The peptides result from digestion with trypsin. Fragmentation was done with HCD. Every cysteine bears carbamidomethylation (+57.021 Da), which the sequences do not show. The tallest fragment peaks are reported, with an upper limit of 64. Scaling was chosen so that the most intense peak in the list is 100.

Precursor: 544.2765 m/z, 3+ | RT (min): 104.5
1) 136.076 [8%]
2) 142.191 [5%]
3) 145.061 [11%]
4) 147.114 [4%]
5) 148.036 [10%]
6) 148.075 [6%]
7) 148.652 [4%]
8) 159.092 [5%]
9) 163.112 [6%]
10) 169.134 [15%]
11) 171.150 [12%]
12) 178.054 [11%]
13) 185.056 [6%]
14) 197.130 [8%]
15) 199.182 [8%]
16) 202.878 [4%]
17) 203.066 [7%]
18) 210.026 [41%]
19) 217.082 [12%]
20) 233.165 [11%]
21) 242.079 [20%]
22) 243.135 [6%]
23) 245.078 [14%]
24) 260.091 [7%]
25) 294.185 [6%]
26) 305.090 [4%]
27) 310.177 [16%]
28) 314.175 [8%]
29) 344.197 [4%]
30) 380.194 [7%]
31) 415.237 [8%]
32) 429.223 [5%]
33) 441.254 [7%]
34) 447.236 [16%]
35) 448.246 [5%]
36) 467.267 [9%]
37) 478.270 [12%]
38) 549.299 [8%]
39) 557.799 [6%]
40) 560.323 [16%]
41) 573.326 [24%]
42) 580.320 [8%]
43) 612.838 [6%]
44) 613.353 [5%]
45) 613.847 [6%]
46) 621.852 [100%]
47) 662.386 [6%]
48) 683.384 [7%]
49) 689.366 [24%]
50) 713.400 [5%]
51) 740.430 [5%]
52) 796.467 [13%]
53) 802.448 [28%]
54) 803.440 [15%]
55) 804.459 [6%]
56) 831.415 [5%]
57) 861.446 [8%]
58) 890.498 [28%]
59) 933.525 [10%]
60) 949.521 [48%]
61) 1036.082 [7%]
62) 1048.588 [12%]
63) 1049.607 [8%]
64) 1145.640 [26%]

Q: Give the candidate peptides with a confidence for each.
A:
* GSDEPPVFLEIHYK: 99%

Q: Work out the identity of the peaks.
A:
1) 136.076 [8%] imm(Y)
2) 142.191 [5%] n/a
3) 145.061 [11%] b_2
4) 147.114 [4%] y_1
5) 148.036 [10%] n/a
6) 148.075 [6%] n/a
7) 148.652 [4%] n/a
8) 159.092 [5%] n/a
9) 163.112 [6%] n/a
10) 169.134 [15%] int(PV-CO)
11) 171.150 [12%] n/a
12) 178.054 [11%] n/a
13) 185.056 [6%] int(SD-H2O)
14) 197.130 [8%] int(PV)
15) 199.182 [8%] n/a
16) 202.878 [4%] n/a
17) 203.066 [7%] int(SD)
18) 210.026 [41%] n/a
19) 217.082 [12%] int(DE-CO)
20) 233.165 [11%] n/a
21) 242.079 [20%] b_3-H2O
22) 243.135 [6%] int(LE)
23) 245.078 [14%] int(DE)
24) 260.091 [7%] b_3
25) 294.185 [6%] int(PPV)
26) 305.090 [4%] n/a
27) 310.177 [16%] y_2
28) 314.175 [8%] n/a
29) 344.197 [4%] int(PVF)
30) 380.194 [7%] int(EIH)
31) 415.237 [8%] n/a
32) 429.223 [5%] n/a
33) 441.254 [7%] int(PPVF)
34) 447.236 [16%] y_3
35) 448.246 [5%] n/a
36) 467.267 [9%] n/a
37) 478.270 [12%] n/a
38) 549.299 [8%] n/a
39) 557.799 [6%] n/a
40) 560.323 [16%] y_4
41) 573.326 [24%] y_9^2+
42) 580.320 [8%] n/a
43) 612.838 [6%] n/a
44) 613.353 [5%] n/a
45) 613.847 [6%] n/a
46) 621.852 [100%] y_10^2+
47) 662.386 [6%] n/a
48) 683.384 [7%] int(PPVFLE)
49) 689.366 [24%] y_5
50) 713.400 [5%] n/a
51) 740.430 [5%] n/a
52) 796.467 [13%] n/a
53) 802.448 [28%] y_6
54) 803.440 [15%] n/a
55) 804.459 [6%] n/a
56) 831.415 [5%] n/a
57) 861.446 [8%] n/a
58) 890.498 [28%] n/a
59) 933.525 [10%] n/a
60) 949.521 [48%] y_7
61) 1036.082 [7%] n/a
62) 1048.588 [12%] y_8
63) 1049.607 [8%] n/a
64) 1145.640 [26%] y_9
Looks chimeric with: VVDLLAPYAK/2 at m/z 544.82, with 314.175 b_3; 478.270 y_4; 662.386 y_6; 890.498 y_8